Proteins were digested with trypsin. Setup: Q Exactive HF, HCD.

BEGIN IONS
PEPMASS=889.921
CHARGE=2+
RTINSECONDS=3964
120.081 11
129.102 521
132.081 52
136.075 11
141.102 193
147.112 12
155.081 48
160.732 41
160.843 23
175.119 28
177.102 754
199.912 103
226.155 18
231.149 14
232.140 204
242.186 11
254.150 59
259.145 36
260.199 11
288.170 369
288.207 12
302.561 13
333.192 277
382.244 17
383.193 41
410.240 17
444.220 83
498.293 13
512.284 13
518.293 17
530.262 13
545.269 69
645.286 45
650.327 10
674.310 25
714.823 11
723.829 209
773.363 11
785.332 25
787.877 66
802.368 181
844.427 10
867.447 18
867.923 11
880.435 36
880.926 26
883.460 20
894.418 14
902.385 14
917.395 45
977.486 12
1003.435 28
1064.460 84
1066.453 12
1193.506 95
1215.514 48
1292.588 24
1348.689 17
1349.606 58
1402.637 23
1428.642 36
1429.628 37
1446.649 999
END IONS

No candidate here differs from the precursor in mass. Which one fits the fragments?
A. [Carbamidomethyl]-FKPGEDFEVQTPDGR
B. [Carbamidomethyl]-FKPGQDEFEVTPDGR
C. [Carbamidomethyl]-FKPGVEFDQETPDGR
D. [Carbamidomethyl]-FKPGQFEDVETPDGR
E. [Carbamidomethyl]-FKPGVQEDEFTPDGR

Candidate C.

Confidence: probable, 85%
Identified fragments: 120.081 -> immonium F; 155.081 -> int PG; 175.119 -> y1; 177.102 -> a1; 226.155 -> int KP; 232.140 -> y2; 254.150 -> int PGV; 333.192 -> b2; 382.244 -> int KPGV; 383.193 -> int PGVE; 444.220 -> y4; 530.262 -> int PGVEF; 545.269 -> y5; 645.286 -> int PGVEFD; 674.310 -> y6; 714.823 -> y13-H2O++; 723.829 -> y13++; 787.877 -> y14++; 802.368 -> y7; 844.427 -> b7-H2O; 917.395 -> y8; 1064.460 -> y9; 1193.506 -> y10; 1349.606 -> y12; 1428.642 -> y13-H2O; 1429.628 -> y13-NH3; 1446.649 -> y13